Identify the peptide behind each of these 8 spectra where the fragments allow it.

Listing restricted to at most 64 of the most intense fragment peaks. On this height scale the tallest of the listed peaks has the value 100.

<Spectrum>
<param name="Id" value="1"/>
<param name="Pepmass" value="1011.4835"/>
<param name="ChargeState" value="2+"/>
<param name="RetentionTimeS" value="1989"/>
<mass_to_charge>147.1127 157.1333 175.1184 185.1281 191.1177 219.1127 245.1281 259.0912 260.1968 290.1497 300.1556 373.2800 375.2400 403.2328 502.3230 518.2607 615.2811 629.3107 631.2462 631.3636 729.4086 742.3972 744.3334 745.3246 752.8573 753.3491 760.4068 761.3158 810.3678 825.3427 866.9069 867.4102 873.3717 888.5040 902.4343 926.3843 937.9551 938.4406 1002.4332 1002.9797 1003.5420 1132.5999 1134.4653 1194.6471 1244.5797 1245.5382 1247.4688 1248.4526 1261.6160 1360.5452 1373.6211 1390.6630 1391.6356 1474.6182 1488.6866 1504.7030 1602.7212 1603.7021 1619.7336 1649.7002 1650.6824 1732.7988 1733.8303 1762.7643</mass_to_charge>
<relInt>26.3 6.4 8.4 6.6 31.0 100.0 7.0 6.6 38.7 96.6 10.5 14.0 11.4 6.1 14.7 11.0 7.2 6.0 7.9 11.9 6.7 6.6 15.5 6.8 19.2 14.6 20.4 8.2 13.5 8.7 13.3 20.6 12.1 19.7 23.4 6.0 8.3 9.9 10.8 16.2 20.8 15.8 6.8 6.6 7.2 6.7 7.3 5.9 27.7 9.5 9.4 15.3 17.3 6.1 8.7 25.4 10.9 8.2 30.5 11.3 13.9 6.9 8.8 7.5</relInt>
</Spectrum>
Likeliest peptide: FAALDNEEEDKEEEIIK
Confidence in the match: 99%
From protein: ATP-binding cassette sub-family F member 1 (ABCF1, Q8NE71) | Observed mass: 2020.952 Da
Peaks accounted for: {"y1+": 147.1127, "y2+": 260.1968, "y3+": 373.2800, "y4+": 502.3230, "y5+": 631.3636, "y6+": 760.4068, "y7+": 888.5040, "y8+": 1003.5420, "y10+": 1261.6160, "y11+": 1390.6630, "y12+": 1504.7030, "y12++": 752.8573, "y13+": 1619.7336, "y13++": 810.3678, "y14+": 1732.7988, "y14++": 866.9069, "y15++": 902.4343, "y16++": 937.9551, "b2+": 219.1127, "b3+": 290.1497, "b4+": 403.2328, "b5+": 518.2607, "b10+": 1134.4653, "b14+": 1649.7002, "b14++": 825.3427, "b15+": 1762.7643, "b16++": 938.4406, "y6-H2O+": 742.3972, "y10-NH3+": 1244.5797, "y11-NH3+": 1373.6211, "y13-NH3+": 1602.7212, "b6-NH3+": 615.2811, "b8-NH3+": 873.3717, "b11-NH3+": 1245.5382, "a2+": 191.1177, "a4+": 375.2400, "precursor-NH3++": 1002.9797, "int AL-CO": 157.1333, "int AL": 185.1281, "int EE": 259.0912, "int ALD": 300.1556, "y14++ isotope": 867.4102}

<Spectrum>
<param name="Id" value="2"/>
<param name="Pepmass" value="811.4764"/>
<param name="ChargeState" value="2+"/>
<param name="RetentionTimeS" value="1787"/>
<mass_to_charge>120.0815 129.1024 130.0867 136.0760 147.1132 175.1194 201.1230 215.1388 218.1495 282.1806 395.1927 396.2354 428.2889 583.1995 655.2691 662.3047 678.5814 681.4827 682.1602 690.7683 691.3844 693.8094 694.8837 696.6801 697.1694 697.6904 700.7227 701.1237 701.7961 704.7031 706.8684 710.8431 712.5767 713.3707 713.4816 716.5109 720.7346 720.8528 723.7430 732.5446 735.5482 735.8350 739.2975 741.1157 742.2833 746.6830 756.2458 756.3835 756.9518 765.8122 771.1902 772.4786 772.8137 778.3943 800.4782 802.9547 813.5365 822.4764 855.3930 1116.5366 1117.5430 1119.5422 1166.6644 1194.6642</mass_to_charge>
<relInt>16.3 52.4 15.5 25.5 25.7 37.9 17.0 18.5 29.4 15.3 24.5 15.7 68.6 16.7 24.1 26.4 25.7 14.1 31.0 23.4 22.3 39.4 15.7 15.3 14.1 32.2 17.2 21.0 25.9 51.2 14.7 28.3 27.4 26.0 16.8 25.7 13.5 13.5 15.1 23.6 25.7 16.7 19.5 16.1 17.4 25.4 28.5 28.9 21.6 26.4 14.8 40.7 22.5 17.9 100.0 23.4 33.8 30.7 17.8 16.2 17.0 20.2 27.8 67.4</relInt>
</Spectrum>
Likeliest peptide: RAPAPPPLPPAEPLAK
Confidence in the match: 90%
From protein: Histone-lysine N-methyltransferase SETD1B (SETD1B, Q9UPS6) | Observed mass: 1620.938 Da
Peaks accounted for: {"y1+": 147.1132, "y2+": 218.1495, "y4+": 428.2889, "y8+": 822.4764, "b4+": 396.2354, "b8+": 800.4782, "b12+": 1194.6642, "y1-H2O+": 129.1024, "y1-NH3+": 130.0867, "y2-NH3+": 201.1230, "a8+": 772.4786, "a12+": 1166.6644, "precursor-NH3++": 802.9547, "int PLA": 282.1806, "int PPAE": 395.1927}

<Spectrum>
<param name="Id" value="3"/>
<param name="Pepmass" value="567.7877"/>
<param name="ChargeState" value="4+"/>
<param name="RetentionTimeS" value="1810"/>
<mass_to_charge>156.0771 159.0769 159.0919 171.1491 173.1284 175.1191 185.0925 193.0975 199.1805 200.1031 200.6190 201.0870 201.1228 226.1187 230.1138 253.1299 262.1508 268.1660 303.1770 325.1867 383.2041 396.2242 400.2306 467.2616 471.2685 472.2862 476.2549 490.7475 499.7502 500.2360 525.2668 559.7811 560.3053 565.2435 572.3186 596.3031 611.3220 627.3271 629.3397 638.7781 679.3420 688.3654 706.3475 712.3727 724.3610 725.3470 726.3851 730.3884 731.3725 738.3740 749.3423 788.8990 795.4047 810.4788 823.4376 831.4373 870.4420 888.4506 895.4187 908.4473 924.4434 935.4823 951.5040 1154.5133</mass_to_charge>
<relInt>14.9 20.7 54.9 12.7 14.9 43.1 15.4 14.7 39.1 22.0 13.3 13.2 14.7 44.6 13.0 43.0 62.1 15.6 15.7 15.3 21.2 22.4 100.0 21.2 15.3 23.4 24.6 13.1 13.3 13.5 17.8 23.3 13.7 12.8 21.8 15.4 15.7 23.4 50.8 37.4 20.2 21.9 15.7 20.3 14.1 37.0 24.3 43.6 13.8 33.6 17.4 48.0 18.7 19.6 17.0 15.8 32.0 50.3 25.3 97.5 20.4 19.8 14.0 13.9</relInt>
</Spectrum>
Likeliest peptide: AGAPGIQEAEVSAAQGTTGTAPGAR
Confidence in the match: 99%
From protein: Coiled-coil domain-containing protein 8 (CCDC8, Q9H0W5) | Observed mass: 2267.122 Da
Peaks accounted for: {"y1+": 175.1191, "y3+": 303.1770, "y4+": 400.2306, "y4++": 200.6190, "y5+": 471.2685, "y6+": 572.3186, "y7+": 629.3397, "y8+": 730.3884, "y9+": 831.4373, "y10+": 888.4506, "b3+": 200.1031, "b6+": 467.2616, "b8+": 724.3610, "b9+": 795.4047, "b10+": 924.4434, "y4-NH3+": 383.2041, "y7-H2O+": 611.3220, "y8-H2O+": 712.3727, "y10-H2O+": 870.4420, "y11-H2O++": 499.7502, "b8-H2O+": 706.3475, "int GAP": 226.1187, "int SAA": 230.1138, "int PGI": 268.1660, "int PGIQ": 396.2242, "int PGIQE": 525.2668, "int PGIQEA": 596.3031}

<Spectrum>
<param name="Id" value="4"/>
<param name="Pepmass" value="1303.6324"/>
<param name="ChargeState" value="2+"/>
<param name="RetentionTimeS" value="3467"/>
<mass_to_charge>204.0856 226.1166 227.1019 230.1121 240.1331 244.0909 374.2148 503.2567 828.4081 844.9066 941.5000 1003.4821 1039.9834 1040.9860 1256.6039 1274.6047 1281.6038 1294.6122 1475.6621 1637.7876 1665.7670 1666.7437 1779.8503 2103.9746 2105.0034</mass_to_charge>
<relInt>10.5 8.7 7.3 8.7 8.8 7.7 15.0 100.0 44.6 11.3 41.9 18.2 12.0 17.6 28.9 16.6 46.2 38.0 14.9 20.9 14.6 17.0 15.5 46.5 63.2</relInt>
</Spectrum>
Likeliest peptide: TLSPEFNERFEWELPLDEAQR
Confidence in the match: 90%
From protein: Extended synaptotagmin-1 (ESYT1, Q9BSJ8) | Observed mass: 2605.250 Da
Peaks accounted for: {"y3+": 374.2148, "y4+": 503.2567, "y7+": 828.4081, "y8+": 941.5000, "y10+": 1256.6039, "y13++": 844.9066, "y16++": 1039.9834, "b13+": 1665.7670, "b17+": 2103.9746, "precursor-H2O++": 1294.6122, "int PE": 227.1019, "int NE": 244.0909}

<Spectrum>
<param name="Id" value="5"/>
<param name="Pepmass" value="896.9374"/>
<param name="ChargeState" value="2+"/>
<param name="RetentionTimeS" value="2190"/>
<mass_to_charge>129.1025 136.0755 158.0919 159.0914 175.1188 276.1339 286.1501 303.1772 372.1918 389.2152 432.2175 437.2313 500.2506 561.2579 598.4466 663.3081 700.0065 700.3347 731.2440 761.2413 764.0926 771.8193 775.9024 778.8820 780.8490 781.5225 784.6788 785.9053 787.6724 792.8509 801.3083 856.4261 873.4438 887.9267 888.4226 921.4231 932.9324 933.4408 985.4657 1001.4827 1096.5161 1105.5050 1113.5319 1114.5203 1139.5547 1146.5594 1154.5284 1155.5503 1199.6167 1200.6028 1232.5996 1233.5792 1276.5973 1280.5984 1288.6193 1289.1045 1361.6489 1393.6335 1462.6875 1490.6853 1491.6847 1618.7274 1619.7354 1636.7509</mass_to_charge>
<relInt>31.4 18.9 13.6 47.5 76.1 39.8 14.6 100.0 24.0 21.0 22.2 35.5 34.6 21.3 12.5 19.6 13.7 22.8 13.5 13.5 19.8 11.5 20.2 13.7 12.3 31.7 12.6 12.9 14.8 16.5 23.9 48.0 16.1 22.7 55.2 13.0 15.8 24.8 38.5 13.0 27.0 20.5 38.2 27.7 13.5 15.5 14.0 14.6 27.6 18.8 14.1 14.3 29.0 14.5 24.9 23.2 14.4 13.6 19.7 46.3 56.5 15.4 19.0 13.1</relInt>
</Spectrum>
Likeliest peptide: [-17.0265]-QLFQYQEGVREEQR
Confidence in the match: 99%
From protein: Pre-mRNA cleavage complex 2 protein Pcf11 (PCF11, O94913) | Observed mass: 1791.860 Da
Peaks accounted for: {"y1+": 175.1188, "y2+": 303.1772, "y3+": 432.2175, "y4+": 561.2579, "y7+": 873.4438, "y7++": 437.2313, "b3+": 372.1918, "b4+": 500.2506, "b5+": 663.3081, "b10+": 1232.5996, "b11+": 1361.6489, "b12+": 1490.6853, "b13+": 1618.7274, "y1-NH3+": 158.0919, "y2-NH3+": 286.1501, "y5-NH3+": 700.3347, "y7-NH3+": 856.4261, "y8-NH3+": 985.4657, "y9-NH3+": 1113.5319, "y10-NH3+": 1276.5973, "a12+": 1462.6875, "precursor-H2O++": 887.9267, "precursor-NH3++": 888.4226, "int FQ": 276.1339, "int LFQ": 389.2152, "imm Y": 136.0755, "b12+ isotope": 1491.6847, "b13+ isotope": 1619.7354}

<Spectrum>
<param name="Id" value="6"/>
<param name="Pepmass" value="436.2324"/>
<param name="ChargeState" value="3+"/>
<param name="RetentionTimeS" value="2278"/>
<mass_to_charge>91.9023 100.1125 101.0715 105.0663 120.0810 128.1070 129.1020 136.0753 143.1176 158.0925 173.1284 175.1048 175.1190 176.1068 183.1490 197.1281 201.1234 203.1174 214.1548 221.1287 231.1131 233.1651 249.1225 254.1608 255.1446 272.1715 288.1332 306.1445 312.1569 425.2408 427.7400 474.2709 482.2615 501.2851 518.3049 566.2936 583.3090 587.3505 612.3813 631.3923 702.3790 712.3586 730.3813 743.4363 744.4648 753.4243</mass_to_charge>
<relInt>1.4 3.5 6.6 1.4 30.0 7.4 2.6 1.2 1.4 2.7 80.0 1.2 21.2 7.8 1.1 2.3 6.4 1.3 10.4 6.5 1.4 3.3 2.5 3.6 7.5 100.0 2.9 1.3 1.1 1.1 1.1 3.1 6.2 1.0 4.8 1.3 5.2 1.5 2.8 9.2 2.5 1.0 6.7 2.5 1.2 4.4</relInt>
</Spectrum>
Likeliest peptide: KKSAQM[+15.9949]LEEAR
Confidence in the match: 60%
Observed mass: 1305.675 Da
Peaks accounted for: {"y1+": 175.1190, "b2++": 129.1020, "b5++": 272.1715, "y1-NH3+": 158.0925, "imm Q": 101.0715}

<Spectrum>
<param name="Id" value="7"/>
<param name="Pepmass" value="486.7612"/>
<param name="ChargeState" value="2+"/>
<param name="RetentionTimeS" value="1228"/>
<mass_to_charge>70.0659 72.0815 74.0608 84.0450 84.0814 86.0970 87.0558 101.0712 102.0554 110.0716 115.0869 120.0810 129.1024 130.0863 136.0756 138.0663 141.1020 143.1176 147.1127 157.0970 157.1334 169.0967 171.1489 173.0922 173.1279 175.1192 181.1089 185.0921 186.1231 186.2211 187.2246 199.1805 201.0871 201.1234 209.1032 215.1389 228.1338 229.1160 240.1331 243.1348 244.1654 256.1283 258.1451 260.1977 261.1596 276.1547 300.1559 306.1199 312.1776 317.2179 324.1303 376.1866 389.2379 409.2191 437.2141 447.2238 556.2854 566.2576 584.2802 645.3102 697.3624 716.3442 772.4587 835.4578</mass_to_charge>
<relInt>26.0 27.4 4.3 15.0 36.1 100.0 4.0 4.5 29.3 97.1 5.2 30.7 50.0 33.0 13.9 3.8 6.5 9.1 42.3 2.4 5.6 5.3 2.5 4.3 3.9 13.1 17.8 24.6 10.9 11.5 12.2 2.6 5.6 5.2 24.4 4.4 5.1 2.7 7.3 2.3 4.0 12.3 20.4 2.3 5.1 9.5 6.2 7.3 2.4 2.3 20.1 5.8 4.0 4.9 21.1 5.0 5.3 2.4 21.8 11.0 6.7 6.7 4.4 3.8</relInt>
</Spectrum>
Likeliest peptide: HADIFLEK
Confidence in the match: 99%
From protein: Inositol 1,4,5-trisphosphate-gated calcium channel ITPR2 (ITPR2, Q14571) | Observed mass: 971.508 Da
Peaks accounted for: {"y1+": 147.1127, "y2+": 276.1547, "y3+": 389.2379, "y7+": 835.4578, "b2+": 209.1032, "b3+": 324.1303, "b4+": 437.2141, "b5+": 584.2802, "b6+": 697.3624, "y1-H2O+": 129.1024, "y1-NH3+": 130.0863, "y2-H2O+": 258.1451, "b3-H2O+": 306.1199, "a2+": 181.1089, "a4+": 409.2191, "a5+": 556.2854, "int DI-CO": 201.1234, "int LE-CO": 215.1389, "int DI": 229.1160, "int LE": 243.1348, "int IF": 261.1596, "int ADI": 300.1559, "int DIF": 376.1866, "int ADIF": 447.2238, "imm E-H2O": 84.0450, "imm K-NH3": 84.0814, "imm L/I": 86.0970, "imm E": 102.0554, "imm H": 110.0716, "imm F": 120.0810}

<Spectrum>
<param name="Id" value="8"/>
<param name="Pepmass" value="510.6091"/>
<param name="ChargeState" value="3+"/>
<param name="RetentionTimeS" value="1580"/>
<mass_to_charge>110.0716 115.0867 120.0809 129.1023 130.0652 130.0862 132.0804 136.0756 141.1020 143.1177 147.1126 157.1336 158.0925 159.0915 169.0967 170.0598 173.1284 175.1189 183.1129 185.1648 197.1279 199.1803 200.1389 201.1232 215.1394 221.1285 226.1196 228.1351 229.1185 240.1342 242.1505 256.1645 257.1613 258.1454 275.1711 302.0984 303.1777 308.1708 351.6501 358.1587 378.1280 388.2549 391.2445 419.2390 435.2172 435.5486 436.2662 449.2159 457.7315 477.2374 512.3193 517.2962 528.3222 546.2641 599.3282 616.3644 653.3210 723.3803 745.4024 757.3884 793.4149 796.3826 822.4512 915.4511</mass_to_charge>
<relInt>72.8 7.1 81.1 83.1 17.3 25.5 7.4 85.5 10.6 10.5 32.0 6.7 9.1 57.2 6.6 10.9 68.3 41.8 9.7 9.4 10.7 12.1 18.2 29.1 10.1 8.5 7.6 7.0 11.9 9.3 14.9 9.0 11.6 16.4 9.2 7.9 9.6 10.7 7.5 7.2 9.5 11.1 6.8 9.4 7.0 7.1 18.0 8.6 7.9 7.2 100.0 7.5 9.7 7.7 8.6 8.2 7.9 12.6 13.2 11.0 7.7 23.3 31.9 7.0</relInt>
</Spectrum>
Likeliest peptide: KGIHYWEVELQK
Confidence in the match: 99%
From protein: E3 ubiquitin/ISG15 ligase TRIM25 (TRIM25, Q14258) | Observed mass: 1528.805 Da
Peaks accounted for: {"y1+": 147.1126, "y2+": 275.1711, "y3+": 388.2549, "y4+": 517.2962, "y5+": 616.3644, "y6+": 745.4024, "b4+": 436.2662, "b5+": 599.3282, "b7++": 457.7315, "y1-H2O+": 129.1023, "y1-NH3+": 130.0862, "y2-H2O+": 257.1613, "y2-NH3+": 258.1454, "b2-NH3+": 169.0967, "b3-H2O++": 141.1020, "b4-NH3+": 419.2390, "b7-NH3++": 449.2159, "int GIH": 308.1708, "int EVE": 358.1587, "imm H": 110.0716, "imm Y": 136.0756, "imm W": 159.0915}

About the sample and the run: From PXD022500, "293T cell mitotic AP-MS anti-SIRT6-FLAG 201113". Taxon: Homo sapiens. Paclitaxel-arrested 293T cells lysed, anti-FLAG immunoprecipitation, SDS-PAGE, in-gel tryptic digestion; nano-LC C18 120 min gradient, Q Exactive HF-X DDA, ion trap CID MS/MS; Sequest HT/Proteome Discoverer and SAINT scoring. Sample details: strain: HEK293T; material: cells; treatment: paclitaxel (mitotic arrest); time: mitosis; medium: DMEM with 10% fetal bovine serum; extract: anti-FLAG immunoprecipitation, in-gel digest. Protease for the digest: trypsin. Peptides were fragmented with HCD.